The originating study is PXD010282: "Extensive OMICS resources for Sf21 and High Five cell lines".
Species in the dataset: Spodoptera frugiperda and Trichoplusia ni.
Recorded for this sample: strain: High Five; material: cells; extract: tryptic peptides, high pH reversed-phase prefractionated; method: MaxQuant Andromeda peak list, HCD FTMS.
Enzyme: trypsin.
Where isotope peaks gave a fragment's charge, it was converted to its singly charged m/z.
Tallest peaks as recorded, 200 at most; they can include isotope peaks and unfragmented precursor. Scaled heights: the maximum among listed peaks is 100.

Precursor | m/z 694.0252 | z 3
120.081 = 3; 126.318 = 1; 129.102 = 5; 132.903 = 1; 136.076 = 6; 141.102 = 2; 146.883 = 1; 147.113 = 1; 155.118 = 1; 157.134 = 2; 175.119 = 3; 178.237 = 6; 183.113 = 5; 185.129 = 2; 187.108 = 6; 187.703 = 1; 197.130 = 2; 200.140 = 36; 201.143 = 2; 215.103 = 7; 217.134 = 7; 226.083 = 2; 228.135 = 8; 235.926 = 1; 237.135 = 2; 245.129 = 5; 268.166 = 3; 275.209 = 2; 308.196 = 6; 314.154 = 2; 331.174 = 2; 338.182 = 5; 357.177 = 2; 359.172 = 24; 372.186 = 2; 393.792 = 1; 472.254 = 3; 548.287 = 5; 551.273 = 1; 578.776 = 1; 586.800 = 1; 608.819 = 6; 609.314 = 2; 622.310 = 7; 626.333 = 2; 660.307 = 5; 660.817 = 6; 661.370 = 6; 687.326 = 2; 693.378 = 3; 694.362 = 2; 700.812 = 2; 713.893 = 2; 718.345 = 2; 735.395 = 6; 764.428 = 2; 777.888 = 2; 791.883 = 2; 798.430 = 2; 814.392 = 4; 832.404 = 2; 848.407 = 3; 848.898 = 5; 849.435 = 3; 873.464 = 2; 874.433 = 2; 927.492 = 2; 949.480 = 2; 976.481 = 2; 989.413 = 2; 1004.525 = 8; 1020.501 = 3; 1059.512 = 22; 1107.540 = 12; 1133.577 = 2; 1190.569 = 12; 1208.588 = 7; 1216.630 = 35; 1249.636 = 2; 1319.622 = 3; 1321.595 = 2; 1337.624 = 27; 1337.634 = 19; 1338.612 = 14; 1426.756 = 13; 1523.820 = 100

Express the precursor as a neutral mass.
In daltons, 2079.054, from (m/z − 1.00728) × 3.

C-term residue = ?
Lysine (K).

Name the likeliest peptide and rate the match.
#1 NIEEAPPLPVAMEIEGDKK 0.99

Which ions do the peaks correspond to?
129.102 y_1-H2O; 147.113 y_1; 187.108 y_3-NH3(2+); 197.130 int PV; 200.140 a_2; 201.143 a_2 13C; 228.135 b_2; 268.166 int PVA; 275.209 y_2; 308.196 int PPL; 357.177 b_3; 608.819 y_11(2+); 713.893 y_13(2+); 949.480 y_8; 1020.501 y_9; 1216.630 y_11; 1426.756 y_13; 1523.820 y_14